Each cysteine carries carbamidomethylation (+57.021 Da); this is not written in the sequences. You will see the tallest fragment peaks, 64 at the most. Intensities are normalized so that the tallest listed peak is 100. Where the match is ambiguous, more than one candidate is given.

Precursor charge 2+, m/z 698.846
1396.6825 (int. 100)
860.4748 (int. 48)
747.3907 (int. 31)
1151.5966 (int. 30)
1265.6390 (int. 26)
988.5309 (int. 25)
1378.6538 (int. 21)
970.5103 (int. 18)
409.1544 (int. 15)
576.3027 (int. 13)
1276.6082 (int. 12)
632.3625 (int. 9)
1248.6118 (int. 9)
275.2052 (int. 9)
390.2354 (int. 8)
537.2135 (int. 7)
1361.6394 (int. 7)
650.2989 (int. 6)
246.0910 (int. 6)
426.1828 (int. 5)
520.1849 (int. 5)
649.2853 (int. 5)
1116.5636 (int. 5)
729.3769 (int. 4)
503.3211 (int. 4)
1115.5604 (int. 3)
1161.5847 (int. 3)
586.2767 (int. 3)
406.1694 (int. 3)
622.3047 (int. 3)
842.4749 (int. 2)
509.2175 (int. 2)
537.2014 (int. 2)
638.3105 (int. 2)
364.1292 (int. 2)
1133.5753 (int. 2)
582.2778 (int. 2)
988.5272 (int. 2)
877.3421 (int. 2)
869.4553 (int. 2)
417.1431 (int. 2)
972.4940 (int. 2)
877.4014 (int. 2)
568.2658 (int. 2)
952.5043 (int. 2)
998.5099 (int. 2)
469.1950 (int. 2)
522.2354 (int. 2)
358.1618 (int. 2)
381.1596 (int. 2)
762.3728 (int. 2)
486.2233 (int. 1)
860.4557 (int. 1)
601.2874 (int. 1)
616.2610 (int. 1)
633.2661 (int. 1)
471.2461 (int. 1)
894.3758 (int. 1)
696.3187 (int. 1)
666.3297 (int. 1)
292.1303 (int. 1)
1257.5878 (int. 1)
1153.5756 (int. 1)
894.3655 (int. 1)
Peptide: MNYQLDEIDKK (almost certain, 99%)
Mods: none
Formula: C60H97N15O21S
Theoretical neutral mass: 1395.6704 Da
Explained intensity: 76%
Bond coverage: 9 of 10
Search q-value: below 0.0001
Protein's organism: Chryseobacterium nematophagum
Order not shown by the fragments: none
Peak identities: 275.2052 y2, 390.2354 y3, 503.3211 y4, 632.3625 y5, 747.3907 y6, 860.4748 y7, 988.5309 y8, 1151.5966 y9, 576.3027 y9++, 1265.6390 y10, 246.0910 b2, 409.1544 b3, 537.2135 b4, 650.2989 b5, 894.3655 b7, 729.3769 y6-H2O, 1133.5753 y9-H2O, 1248.6118 y10-NH3, 520.1849 b4-NH3, 633.2661 b5-NH3, 877.3421 b7-NH3, 381.1596 a3, 509.2175 a4, 622.3047 a5, 1396.6825 precursor, 292.1303 int(YQ), 358.1618 int(LDE), 406.1694 int(NYQ), 471.2461 int(LDEI), 486.2233 int(QLDE)

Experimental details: Source species: Chryseobacterium nematophagum. The sample: material: culture supernatant (secreted proteins); time: overnight culture; extract: TCA precipitation. Enzyme used for proteolysis: trypsin. Spectra from timsTOF HT.